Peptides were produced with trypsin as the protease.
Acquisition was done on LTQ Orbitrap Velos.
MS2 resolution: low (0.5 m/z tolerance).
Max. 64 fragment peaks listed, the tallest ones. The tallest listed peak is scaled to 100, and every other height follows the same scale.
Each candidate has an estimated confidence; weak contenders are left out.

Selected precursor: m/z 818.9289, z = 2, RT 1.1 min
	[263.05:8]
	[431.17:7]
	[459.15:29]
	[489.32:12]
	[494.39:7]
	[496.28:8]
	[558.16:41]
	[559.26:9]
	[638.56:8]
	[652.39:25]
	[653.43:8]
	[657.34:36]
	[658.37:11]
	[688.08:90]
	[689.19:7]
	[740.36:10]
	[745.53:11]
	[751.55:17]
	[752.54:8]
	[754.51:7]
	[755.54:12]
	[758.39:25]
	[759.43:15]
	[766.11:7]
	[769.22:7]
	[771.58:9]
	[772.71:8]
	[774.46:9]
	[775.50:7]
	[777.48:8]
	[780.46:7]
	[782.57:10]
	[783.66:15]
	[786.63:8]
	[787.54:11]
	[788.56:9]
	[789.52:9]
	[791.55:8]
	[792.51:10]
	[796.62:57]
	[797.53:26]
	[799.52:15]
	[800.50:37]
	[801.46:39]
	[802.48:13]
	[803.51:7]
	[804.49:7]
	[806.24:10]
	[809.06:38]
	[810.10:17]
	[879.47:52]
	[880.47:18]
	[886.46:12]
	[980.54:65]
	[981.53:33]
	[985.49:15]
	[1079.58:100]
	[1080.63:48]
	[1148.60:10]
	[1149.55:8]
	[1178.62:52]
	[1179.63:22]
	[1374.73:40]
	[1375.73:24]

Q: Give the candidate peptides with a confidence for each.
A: {"DM[Oxidation]PVVVTGAVYQLTK": 0.99}

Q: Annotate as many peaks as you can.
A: 489.32 [y4+], 652.39 [y5+], 751.55 [y6+], 879.47 [y8+], 980.54 [y9+], 1079.58 [y10+], 1178.62 [y11+], 1374.73 [y13+], 688.08 [y13++], 263.05 [b2+], 459.15 [b4+], 558.16 [b5+], 657.34 [b6+], 758.39 [b7+], 886.46 [b9+], 985.49 [b10+], 1148.60 [b11+], 740.36 [b7-H2O+], 431.17 [a4+], 559.26 [b5+ isotope], 653.43 [y5+ isotope], 658.37 [b6+ isotope], 752.54 [y6+ isotope], 759.43 [b7+ isotope], 880.47 [y8+ isotope], 981.53 [y9+ isotope], 1080.63 [y10+ isotope], 1149.55 [b11+ isotope], 1179.63 [y11+ isotope], 1375.73 [y13+ isotope]